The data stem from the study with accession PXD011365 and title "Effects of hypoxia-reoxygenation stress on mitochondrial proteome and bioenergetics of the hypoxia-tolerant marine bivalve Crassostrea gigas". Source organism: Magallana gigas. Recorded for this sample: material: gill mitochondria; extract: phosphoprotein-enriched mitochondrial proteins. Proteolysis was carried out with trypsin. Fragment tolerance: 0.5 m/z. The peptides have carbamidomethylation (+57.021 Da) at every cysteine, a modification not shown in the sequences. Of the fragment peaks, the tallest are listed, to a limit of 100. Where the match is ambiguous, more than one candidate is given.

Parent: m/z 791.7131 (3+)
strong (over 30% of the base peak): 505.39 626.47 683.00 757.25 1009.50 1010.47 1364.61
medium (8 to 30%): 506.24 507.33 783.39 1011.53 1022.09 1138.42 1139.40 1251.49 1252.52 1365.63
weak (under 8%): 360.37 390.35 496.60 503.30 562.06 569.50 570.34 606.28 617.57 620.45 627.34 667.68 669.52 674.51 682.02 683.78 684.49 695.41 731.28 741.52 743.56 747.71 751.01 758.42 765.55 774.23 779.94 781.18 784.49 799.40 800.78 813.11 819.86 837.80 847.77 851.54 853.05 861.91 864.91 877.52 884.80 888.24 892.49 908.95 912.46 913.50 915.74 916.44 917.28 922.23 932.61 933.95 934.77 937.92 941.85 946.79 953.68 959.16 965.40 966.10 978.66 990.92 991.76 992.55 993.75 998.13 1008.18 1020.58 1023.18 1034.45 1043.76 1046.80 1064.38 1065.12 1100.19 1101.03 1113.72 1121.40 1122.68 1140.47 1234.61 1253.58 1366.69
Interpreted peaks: 505.39 is y8^2 or b8^2; 507.33 is y4; 620.45 is y5; 626.47 is b10^2; 683.00 is y11^2 or b11^2; 731.28 is b12^2; 783.39 is y6; 784.49 is y6 isotope; 877.52 is b14^2; 990.92 is b16^2; 1009.50 is y8; 1010.47 is y8 isotope; 1100.19 is b18^2; 1138.42 is b9; 1139.40 is b9 isotope; 1251.49 is b10; 1252.52 is b10 isotope; 1364.61 is b11 or y11
Matches: {"VFIMDNCEELIPEYLNFAR": "99%"}
Mods: only the fixed ones
Matched intensity: 59%
Backbone bonds with an ion: 9 of 18
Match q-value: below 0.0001
Neutral mass: 2372.117 Da
Order not shown by the fragments: V1-E9, F17-A18